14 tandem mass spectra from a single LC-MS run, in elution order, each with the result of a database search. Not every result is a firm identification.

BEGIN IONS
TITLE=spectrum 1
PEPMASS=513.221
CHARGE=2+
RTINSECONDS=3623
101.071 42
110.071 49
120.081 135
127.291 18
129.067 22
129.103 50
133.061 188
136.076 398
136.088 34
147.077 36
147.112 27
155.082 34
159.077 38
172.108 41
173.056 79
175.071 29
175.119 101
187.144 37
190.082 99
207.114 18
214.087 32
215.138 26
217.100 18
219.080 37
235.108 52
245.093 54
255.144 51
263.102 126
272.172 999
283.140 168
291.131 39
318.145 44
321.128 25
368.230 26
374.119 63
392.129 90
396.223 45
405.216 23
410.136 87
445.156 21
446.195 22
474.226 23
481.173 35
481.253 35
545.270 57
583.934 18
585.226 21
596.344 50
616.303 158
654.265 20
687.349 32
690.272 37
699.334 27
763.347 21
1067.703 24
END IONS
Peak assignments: y1 at 175.12, y2 at 272.17, y4 at 474.23, y5 at 545.27, y6 at 616.30, y7 at 763.35, b2 at 263.10, b3 at 410.14, b4 at 481.17, y2-NH3 at 255.14, b2-H2O at 245.09, b3-H2O at 392.13, b7-CH4SO at 690.27, a2 at 235.11, internal-AS at 159.08, internal-M[+15.9949]A at 219.08, immonium F at 120.08
Top candidate: [+27.9949]-SFM[+15.9949]AASDPR
Assignment confidence: 85%
Also possible: anything else, 15%
Calculated mass: 1024.4284 Da | Matched intensity: 52% | Species: Saccharomyces cerevisiae

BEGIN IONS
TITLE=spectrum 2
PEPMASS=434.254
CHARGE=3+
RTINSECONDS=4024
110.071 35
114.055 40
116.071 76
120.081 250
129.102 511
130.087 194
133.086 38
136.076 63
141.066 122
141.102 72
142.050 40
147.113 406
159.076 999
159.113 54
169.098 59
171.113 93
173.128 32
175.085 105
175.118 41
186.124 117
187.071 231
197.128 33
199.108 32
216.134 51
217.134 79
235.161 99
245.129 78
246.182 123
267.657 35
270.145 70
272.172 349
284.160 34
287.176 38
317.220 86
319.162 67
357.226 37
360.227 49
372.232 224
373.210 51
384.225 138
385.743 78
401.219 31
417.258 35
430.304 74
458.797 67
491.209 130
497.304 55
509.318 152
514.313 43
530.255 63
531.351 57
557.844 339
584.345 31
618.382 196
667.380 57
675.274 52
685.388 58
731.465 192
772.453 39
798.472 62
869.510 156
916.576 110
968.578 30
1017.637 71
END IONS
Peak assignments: y1 at 147.11, y2 at 246.18, y3 at 317.22, y3^2+ at 159.11, y4 at 430.30, y5 at 531.35, y6 at 618.38, y7 at 731.47, y8 at 916.58, y8^2+ at 458.80, y9 at 1017.64, y9^2+ at 509.32, y10^2+ at 557.84, y10^3+ at 372.23, b2 at 187.07, y1-H2O at 129.10, y1-NH3 at 130.09, a2 at 159.08, internal-AP-CO at 141.10, internal-AP at 169.10, internal-AV at 171.11, internal-PT at 199.11, internal-APT at 270.15, internal-STLA at 373.21, internal-PTK[+57.0215] at 384.23, internal-PTK[+57.0215]IS at 584.35, internal-PTK[+57.0215]IST at 685.39
Top candidate: DAPTK[+57.0215]ISTLAVK
Assignment confidence: 90%
Also possible: none
Calculated mass: 1299.7398 Da | Matched intensity: 63% | Species: Saccharomyces cerevisiae

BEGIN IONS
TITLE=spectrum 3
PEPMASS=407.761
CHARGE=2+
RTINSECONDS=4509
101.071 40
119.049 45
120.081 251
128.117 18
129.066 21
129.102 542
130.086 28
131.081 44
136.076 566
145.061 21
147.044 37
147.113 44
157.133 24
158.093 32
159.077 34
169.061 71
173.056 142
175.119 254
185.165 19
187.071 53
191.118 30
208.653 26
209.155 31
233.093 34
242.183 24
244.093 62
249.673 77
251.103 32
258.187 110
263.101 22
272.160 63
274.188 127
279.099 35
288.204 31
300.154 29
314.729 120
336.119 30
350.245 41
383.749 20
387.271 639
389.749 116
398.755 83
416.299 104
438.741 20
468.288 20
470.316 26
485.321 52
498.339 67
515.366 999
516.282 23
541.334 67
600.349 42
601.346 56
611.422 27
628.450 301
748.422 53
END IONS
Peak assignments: y1 at 175.12, y2 at 274.19, y3 at 387.27, y4 at 515.37, y4^2+ at 258.19, y5 at 628.45, y5^2+ at 314.73, y6^2+ at 350.25, b2 at 187.07, b3 at 300.15, b5 at 541.33, y1-NH3 at 158.09, y4-NH3 at 498.34, y4-NH3^2+ at 249.67, y5-NH3 at 611.42, b2-H2O at 169.06, a2 at 159.08, a3 at 272.16, precursor-H2O^2+ at 398.76
Top candidate: [+27.9949]-SALKLVR
Assignment confidence: 85%
Also possible: S[+27.9949]ALKLVR, 5%
The site of the modification is ambiguous.
Calculated mass: 813.5072 Da | Matched intensity: 54% | Species: Saccharomyces cerevisiae

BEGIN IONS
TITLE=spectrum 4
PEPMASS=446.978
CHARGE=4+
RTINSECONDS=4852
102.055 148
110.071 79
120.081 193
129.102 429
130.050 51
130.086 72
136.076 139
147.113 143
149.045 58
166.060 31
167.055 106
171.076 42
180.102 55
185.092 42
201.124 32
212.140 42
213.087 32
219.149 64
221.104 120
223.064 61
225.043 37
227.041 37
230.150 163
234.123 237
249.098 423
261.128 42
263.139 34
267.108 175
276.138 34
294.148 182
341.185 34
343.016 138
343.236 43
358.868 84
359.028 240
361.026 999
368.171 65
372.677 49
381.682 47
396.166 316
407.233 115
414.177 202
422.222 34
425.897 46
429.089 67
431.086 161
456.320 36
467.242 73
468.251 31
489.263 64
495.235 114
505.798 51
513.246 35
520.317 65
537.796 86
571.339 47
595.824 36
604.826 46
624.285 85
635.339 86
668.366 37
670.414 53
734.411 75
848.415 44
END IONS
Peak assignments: none made
Top candidate: not identified

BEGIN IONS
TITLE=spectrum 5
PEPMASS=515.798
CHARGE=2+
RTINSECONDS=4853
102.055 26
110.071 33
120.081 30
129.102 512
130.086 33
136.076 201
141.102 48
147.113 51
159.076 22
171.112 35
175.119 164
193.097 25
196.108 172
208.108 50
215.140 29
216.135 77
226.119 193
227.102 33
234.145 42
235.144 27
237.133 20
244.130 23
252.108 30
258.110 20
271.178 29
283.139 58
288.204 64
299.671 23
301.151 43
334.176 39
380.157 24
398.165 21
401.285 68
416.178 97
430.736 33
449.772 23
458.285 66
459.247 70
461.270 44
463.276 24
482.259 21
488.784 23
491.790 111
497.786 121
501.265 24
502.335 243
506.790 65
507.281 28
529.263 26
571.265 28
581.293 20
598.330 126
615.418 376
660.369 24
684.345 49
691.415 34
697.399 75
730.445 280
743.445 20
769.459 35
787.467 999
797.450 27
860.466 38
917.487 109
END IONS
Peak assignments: y1 at 175.12, y2 at 288.20, y3 at 401.29, y4 at 502.34, y5 at 615.42, y6 at 730.45, y7 at 787.47, y8^2+ at 458.29, b2 at 244.13, b3 at 301.15, b4 at 416.18, b5 at 529.26, y2-NH3 at 271.18, y7-H2O at 769.46, y8-NH3^2+ at 449.77, b2-H2O at 226.12, b2-NH3 at 227.10, b3-H2O at 283.14, b4-H2O at 398.17, a2 at 216.14, a5 at 501.27, precursor-H2O^2+ at 506.79, precursor-NH3^2+ at 507.28, internal-LT at 215.14
Top candidate: [+27.9949]-SKGDLTILR
Assignment confidence: 90%
Also possible: none
Calculated mass: 1029.5819 Da | Matched intensity: 55% | Species: Saccharomyces cerevisiae

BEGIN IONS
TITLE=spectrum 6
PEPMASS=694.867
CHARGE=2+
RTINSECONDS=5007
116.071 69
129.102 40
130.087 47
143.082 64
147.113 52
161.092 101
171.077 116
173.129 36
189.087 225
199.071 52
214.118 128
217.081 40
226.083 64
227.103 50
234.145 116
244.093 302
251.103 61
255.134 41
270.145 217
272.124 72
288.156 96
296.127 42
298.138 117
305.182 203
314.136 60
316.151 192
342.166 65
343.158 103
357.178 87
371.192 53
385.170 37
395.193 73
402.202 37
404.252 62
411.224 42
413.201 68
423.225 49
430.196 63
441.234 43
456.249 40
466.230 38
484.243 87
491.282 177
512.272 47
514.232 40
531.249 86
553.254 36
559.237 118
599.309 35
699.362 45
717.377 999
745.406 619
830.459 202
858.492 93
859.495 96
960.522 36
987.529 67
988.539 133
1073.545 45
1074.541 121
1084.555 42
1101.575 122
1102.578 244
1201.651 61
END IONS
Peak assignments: none made
Top candidate: unknown

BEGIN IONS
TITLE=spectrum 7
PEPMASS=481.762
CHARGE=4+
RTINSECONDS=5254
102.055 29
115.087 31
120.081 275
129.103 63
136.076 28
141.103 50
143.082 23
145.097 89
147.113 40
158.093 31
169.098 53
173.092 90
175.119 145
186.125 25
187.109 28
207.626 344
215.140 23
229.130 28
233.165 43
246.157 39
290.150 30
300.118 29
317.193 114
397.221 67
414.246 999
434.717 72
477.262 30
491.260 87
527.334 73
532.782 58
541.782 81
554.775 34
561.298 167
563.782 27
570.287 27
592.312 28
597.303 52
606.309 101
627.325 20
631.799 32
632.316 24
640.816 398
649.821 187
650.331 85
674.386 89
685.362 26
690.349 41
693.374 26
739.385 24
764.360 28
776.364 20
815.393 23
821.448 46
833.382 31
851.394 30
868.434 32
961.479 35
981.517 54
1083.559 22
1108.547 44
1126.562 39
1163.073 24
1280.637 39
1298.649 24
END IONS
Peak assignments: y1 at 175.12, y2 at 246.16, y3 at 317.19, y4 at 414.25, y4^2+ at 207.63, y5 at 527.33, b2 at 173.09, b6 at 739.39, b7 at 868.43, b7^2+ at 434.72, b7^3+ at 290.15, b8 at 981.52, b8^2+ at 491.26, b9^2+ at 541.78, b10^2+ at 606.31, b11 at 1298.65, b11^2+ at 649.82, y1-NH3 at 158.09, y2-NH3 at 229.13, y4-NH3 at 397.22, b7-NH3 at 851.39, b9-H2O^2+ at 532.78, b10-H2O^2+ at 597.30, b11-H2O at 1280.64, b11-H2O^2+ at 640.82, b12-H2O^2+ at 690.35, a2 at 145.10, precursor-H2O^4+ at 477.26, internal-AA-CO at 115.09, internal-PA-CO at 141.10, internal-AA at 143.08, internal-PA at 169.10, internal-SV at 187.11, internal-LT at 215.14, immonium E at 102.06, immonium F at 120.08
Top candidate: TAFK[+57.0215]PHELTESVLPAAR
Assignment confidence: 45%
Also possible: TAFKPH[+57.0215]ELTESVLPAAR, 25%; anything else, 30%
The site of the modification is ambiguous.

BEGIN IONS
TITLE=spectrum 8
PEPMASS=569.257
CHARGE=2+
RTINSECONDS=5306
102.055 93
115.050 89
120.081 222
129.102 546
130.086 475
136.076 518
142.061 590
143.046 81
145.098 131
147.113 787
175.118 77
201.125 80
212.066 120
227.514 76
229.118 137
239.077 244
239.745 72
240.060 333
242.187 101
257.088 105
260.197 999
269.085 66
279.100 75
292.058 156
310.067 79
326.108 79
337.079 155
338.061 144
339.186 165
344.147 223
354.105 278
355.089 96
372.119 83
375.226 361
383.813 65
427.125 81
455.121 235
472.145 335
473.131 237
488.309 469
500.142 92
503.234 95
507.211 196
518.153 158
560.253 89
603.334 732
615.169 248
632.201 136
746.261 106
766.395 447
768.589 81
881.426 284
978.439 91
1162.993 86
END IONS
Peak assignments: y1 at 147.11, y2 at 260.20, y3 at 375.23, y4 at 488.31, y5 at 603.33, y6 at 766.40, y7 at 881.43, b1 at 143.05, b2 at 257.09, b3 at 372.12, y1-H2O at 129.10, y1-NH3 at 130.09, y2-H2O at 242.19, y8-NH3 at 978.44, b2-H2O at 239.08, b2-NH3 at 240.06, b3-H2O at 354.11, b3-NH3 at 355.09, b4-NH3 at 518.15, b5-H2O at 632.20, b6-NH3 at 746.26, a1 at 115.05, precursor-H2O^2+ at 560.25, internal-DL-CO at 201.13, internal-DL at 229.12, internal-DY at 279.10, internal-DLD at 344.15, internal-DYDL at 507.21, immonium Y at 136.08
Top candidate: [+27.9949]-NNDYDLDLK
Assignment confidence: 80%
Also possible: anything else, 20%

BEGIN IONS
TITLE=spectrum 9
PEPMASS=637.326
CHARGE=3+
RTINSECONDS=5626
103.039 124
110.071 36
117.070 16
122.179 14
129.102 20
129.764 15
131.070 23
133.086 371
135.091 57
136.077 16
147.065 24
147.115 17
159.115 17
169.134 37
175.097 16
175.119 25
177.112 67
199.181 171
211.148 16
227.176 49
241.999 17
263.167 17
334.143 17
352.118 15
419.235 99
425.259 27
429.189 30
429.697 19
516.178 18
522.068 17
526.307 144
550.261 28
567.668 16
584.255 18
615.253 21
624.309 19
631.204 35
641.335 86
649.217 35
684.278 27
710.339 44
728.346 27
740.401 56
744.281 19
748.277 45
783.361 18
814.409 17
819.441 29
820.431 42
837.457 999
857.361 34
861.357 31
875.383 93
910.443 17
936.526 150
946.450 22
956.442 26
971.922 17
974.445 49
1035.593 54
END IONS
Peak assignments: y1 at 175.12, y3 at 425.26, y4 at 526.31, y5 at 641.34, y6 at 740.40, y7 at 837.46, y7^2+ at 419.24, y8 at 936.53, y9 at 1035.59, b2 at 227.18, b7 at 728.35, b8 at 875.38, b9 at 974.45, y5-NH3 at 624.31, y7-H2O at 819.44, y7-NH3 at 820.43, b7-H2O at 710.34, b8-H2O at 857.36, b9-H2O at 956.44, a2 at 199.18, a9 at 946.45, internal-SM[+15.9949]V at 334.14, internal-PVDTH at 550.26, immonium H at 110.07
Top candidate: LLD[-18.0106]TDTSM[+15.9949]VVPVDTHIR
Assignment confidence: 25%
Also possible: LLDTD[-18.0106]TSM[+15.9949]VVPVDTHIR, 25%; LLDT[-18.0106]DTSM[+15.9949]VVPVDTHIR, 15%; LLDTDT[-18.0106]SM[+15.9949]VVPVDTHIR, 15%; anything else, 20%
The site of the modification is ambiguous.

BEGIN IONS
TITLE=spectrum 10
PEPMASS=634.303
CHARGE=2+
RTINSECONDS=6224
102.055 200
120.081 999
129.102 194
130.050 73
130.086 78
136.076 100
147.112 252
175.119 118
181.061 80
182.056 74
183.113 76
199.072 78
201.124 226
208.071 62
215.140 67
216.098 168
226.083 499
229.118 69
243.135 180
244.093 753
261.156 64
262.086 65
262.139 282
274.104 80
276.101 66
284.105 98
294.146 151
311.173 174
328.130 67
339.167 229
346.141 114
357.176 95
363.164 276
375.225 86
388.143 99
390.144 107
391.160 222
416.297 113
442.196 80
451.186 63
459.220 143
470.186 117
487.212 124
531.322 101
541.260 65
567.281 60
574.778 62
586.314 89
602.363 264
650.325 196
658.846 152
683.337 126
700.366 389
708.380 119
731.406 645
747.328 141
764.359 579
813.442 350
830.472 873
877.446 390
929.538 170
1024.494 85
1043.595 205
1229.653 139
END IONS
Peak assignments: y1 at 147.11, y2 at 262.14, y3 at 375.23, y5 at 650.33, y6 at 764.36, y7 at 877.45, b1 at 130.05, b2 at 244.09, b3 at 391.16, y1-H2O at 129.10, y1-NH3 at 130.09, y6-CH4SO at 700.37, y7-CH4SO at 813.44, b2-H2O at 226.08, b4-NH3 at 487.21, a1 at 102.06, a2 at 216.10, a3 at 363.16, internal-ID-CO at 201.12, internal-ID at 229.12, internal-NM[+15.9949] at 262.09, internal-M[+15.9949]Q at 276.10, internal-QID at 357.18, internal-NM[+15.9949]Q at 390.14, immonium F at 120.08
Top candidate: [+27.9949]-TNFLNM[+15.9949]QIDK
Assignment confidence: 90%
Also possible: none
Calculated mass: 1266.5914 Da | Matched intensity: 54% | Species: Saccharomyces cerevisiae

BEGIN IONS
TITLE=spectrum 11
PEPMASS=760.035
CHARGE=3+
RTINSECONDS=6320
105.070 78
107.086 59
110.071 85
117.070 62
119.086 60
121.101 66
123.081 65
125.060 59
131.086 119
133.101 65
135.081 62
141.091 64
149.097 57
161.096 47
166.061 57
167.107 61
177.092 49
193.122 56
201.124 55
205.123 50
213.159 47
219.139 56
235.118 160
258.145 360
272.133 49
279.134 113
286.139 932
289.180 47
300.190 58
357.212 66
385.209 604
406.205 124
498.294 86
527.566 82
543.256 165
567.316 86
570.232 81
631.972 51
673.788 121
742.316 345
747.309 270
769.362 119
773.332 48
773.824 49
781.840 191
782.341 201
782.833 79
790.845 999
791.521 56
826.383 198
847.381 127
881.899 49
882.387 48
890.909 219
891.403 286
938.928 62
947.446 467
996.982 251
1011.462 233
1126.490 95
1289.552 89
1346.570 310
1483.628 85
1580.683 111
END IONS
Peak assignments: y4 at 406.21, y5 at 543.26, y5^2+ at 272.13, y7 at 769.36, y8 at 826.38, y10 at 1011.46, y11 at 1126.49, y12 at 1289.55, y13 at 1346.57, y13^2+ at 673.79, y14 at 1483.63, y14^2+ at 742.32, y15 at 1580.68, y15^2+ at 790.85, y16^2+ at 847.38, y17^2+ at 890.91, y18^2+ at 947.45, y19^2+ at 996.98, b3 at 286.14, b4 at 385.21, b5 at 498.29, y15-H2O^2+ at 781.84, y15-NH3^2+ at 782.34, y17-H2O^2+ at 881.90, y17-NH3^2+ at 882.39, y18-NH3^2+ at 938.93, b6-H2O at 567.32, a3 at 258.15, a4 at 357.21, internal-LS at 201.12, internal-LV at 213.16, internal-PH at 235.12, internal-VLS at 300.19, internal-PHGYD at 570.23, immonium H at 110.07, y17^2+ isotope at 891.40
Top candidate: [+27.9949]-SGLVLSLPHGYDGQGPEHSSGR
Assignment confidence: 80%
Also possible: S[+27.9949]GLVLSLPHGYDGQGPEHSSGR, 5%; anything else, 15%
The site of the modification is ambiguous.
Species: Saccharomyces cerevisiae

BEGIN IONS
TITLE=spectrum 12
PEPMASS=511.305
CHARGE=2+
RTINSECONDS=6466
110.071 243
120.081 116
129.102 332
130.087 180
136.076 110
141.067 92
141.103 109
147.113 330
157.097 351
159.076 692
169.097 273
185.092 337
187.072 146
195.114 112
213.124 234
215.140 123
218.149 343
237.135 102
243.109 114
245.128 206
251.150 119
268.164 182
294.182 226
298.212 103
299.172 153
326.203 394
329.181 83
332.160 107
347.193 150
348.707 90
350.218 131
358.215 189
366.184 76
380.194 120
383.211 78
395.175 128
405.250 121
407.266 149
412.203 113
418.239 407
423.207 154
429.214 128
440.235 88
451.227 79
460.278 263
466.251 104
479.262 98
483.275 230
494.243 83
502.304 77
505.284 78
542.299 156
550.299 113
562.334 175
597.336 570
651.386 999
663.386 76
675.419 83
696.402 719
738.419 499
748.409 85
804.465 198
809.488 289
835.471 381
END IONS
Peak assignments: y1 at 147.11, y2 at 218.15, y3 at 347.19, y4 at 460.28, y5 at 597.34, y5^2+ at 299.17, y6 at 696.40, y6^2+ at 348.71, y7 at 809.49, y7^2+ at 405.25, b2 at 213.12, b3 at 326.20, b5 at 562.33, b6 at 675.42, b7 at 804.47, y1-H2O at 129.10, y1-NH3 at 130.09, y3-H2O at 329.18, b2-H2O at 195.11, b4-H2O at 407.27, a3 at 298.21, precursor-H2O^2+ at 502.30, internal-LVH at 350.22, internal-HLE at 380.19, internal-HLEA at 451.23, internal-VHLE at 479.26, immonium H at 110.07
Top candidate: [+27.9949]-IALVHLEAK
Assignment confidence: 90%
Also possible: none
Calculated mass: 1020.5968 Da | Matched intensity: 43% | Species: Saccharomyces cerevisiae

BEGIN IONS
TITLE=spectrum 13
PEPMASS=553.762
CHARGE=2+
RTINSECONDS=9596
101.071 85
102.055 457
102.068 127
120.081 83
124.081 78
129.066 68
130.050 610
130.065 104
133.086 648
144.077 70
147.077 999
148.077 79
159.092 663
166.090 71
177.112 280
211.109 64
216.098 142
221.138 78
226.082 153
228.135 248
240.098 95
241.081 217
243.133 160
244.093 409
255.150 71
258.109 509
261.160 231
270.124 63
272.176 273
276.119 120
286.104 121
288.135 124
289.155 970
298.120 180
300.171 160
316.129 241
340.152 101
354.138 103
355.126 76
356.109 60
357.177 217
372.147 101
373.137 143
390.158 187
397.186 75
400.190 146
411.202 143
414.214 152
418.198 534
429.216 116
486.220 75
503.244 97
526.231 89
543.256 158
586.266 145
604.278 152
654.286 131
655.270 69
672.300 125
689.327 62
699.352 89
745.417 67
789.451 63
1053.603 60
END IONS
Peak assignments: y1 at 147.08, y2 at 276.12, y3 at 390.16, y4 at 503.24, y5 at 689.33, b2 at 289.16, b3 at 418.20, b4 at 604.28, y1-H2O at 129.07, y1-NH3 at 130.05, y2-H2O at 258.11, y3-H2O at 372.15, y3-NH3 at 373.14, y4-NH3 at 486.22, y5-NH3 at 672.30, b3-H2O at 400.19, b4-H2O at 586.27, b5-H2O at 699.35, a1 at 148.08, a2 at 261.16, internal-NE-CO at 216.10, internal-NE-H2O at 226.08, internal-LN at 228.14, internal-LE at 243.13, internal-NE at 244.09, internal-WL-CO at 272.18, internal-EW-CO at 288.14, internal-EW-H2O at 298.12, internal-WL at 300.17, internal-EW at 316.13, internal-LNE at 357.18, internal-LEW-H2O at 411.20, internal-WLN at 414.21, internal-LEW at 429.22, internal-EWLN at 543.26, immonium Q at 101.07, immonium E at 102.06, immonium F at 120.08, immonium W at 159.09
Top candidate: [+27.9949]-FLEWLNEQ
Assignment confidence: 40%
Also possible: anything else, 60%

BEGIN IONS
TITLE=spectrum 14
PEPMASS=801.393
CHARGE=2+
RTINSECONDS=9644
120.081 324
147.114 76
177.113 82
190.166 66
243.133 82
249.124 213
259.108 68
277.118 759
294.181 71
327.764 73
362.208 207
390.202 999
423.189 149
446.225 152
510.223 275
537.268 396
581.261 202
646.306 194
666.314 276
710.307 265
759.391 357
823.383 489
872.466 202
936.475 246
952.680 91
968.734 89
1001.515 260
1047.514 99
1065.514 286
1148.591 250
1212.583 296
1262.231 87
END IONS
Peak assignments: y1 at 147.11, y3 at 423.19, y4 at 510.22, y5 at 581.26, y6 at 710.31, y7 at 823.38, y8 at 936.48, y9 at 1065.51, y10 at 1212.58, b2 at 277.12, b3 at 390.20, b4 at 537.27, b5 at 666.31, y4-CH4SO at 446.23, y6-CH4SO at 646.31, y7-CH4SO at 759.39, y9-CH4SO at 1001.52, y9-H2O at 1047.51, y10-CH4SO at 1148.59, b2-H2O at 259.11, a2 at 249.12, a3 at 362.21, internal-EI at 243.13, immonium F at 120.08
Top candidate: [+27.9949]-TFLFEILEASM[+15.9949]EK
Assignment confidence: 90%
Also possible: none
Calculated mass: 1600.7695 Da | Matched intensity: 90% | Species: Saccharomyces cerevisiae

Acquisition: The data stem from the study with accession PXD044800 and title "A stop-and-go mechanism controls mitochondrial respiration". Organism: Saccharomyces cerevisiae. Experimental condition: material: mitochondria. Protein cleavage by trypsin. Instrument used: Orbitrap Exploris 480.